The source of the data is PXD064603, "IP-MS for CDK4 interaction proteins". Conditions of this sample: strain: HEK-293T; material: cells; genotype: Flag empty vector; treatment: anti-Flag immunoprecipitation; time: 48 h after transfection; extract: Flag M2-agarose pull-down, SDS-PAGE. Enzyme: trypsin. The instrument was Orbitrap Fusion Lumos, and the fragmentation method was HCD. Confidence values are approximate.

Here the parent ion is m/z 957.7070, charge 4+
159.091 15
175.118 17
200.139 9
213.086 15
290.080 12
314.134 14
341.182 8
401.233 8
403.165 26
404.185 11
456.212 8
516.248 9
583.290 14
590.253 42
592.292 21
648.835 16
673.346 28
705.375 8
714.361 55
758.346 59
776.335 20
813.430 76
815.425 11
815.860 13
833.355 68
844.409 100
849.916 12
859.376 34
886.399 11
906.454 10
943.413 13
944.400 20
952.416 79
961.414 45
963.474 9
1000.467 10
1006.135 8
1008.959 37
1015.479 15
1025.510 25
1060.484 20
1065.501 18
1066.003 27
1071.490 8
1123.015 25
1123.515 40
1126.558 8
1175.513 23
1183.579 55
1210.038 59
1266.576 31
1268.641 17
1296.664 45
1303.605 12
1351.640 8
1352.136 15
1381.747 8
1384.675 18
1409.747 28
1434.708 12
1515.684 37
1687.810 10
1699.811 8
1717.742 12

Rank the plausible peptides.
IMRPTDVPDTGLLC[Propionamide]DLLWSDPDKDVQGWGENDR - highly likely, 90%

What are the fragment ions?
y16++ 952.416
b7 813.430
y7 833.355
y13++ 758.346
y20++ 1210.038
b11 1183.579
b6 714.361
b12 1296.664
y8 961.414
y5 590.253
y19++ isotope 1123.515
y17++ 1008.959
y13 1515.684
y15++ 859.376
y21++ 1266.576
b13 1409.747
y18++ isotope 1066.003
internal LC[Propionamide]D 403.165
y19++ 1123.015
b9 1025.510
y10 1175.513
b11++ 592.292
y6 776.335
y9 1060.484
y18++ 1065.501
b24++ 1384.675
y1 175.118
b12++ 648.835
y23++ isotope 1352.136
Imm-W 159.091
internal PD 213.086
b11-H2O++ 583.290
internal PTD 314.134
y14++ 815.860
b15++ 849.916
y15 1717.742
y11 1303.605
internal C[Propionamide]D 290.080
y3 404.185
b16++ 906.454
internal LLC[Propionamide]D 516.248
y23++ 1351.640
b10 1126.558
a13 1381.747
b3 401.233
internal DPDK 456.212
b13++ 705.375
internal PDK 341.182

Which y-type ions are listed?
y1, y3, y5, y6, y7, y8, y9, y10, y11, y13, y14, y15, y16, y17, y18, y19, y20, y21 and y23.